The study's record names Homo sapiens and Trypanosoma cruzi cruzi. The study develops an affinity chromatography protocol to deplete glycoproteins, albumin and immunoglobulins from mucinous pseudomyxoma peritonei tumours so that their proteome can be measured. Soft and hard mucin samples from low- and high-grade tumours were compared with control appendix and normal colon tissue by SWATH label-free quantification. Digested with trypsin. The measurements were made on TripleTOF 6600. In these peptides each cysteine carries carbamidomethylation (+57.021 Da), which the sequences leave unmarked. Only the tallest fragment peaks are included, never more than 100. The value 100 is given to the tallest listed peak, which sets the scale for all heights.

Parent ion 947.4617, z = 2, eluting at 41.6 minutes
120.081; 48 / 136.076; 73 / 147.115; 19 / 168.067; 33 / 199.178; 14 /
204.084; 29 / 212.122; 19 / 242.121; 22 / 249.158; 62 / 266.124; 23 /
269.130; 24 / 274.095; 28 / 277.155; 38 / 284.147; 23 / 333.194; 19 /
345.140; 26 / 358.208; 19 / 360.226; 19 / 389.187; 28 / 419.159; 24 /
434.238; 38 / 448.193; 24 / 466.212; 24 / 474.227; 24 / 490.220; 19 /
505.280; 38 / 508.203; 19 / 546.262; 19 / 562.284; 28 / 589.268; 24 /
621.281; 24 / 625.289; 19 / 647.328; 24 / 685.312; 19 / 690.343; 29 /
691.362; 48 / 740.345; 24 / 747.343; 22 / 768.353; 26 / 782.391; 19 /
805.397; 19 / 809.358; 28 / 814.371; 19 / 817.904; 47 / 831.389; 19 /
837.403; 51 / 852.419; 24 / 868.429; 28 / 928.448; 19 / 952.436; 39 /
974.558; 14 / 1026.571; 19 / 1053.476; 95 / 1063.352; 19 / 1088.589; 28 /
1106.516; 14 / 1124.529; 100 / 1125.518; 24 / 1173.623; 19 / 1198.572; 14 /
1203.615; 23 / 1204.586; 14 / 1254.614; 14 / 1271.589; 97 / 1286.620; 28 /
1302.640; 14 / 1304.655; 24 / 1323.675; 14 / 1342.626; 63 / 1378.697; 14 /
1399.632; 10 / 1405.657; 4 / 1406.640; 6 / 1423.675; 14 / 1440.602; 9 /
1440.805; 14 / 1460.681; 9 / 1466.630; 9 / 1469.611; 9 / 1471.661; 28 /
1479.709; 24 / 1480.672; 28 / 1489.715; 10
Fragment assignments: 147.115 = y1 +K; 333.194 = y2 +W; 434.238 = y3 +T; 505.280 = y4 +A; 691.362 = y5 +W; 974.558 = y8 +GII; 1088.589 = y9 +N; 1203.615 = y10 +D; 1423.675 = y12 +GY; 817.904 = y14(2+) +PN; 868.429 = y15(2+) +T; 1460.681 = b14; 136.076 = imm Y
Peptide: ASTPNGYDNGIIWATWK (0.99)
Elemental formula: C87H124N22O26; Theoretical neutral mass: 1892.9057 Da; Organism: Homo sapiens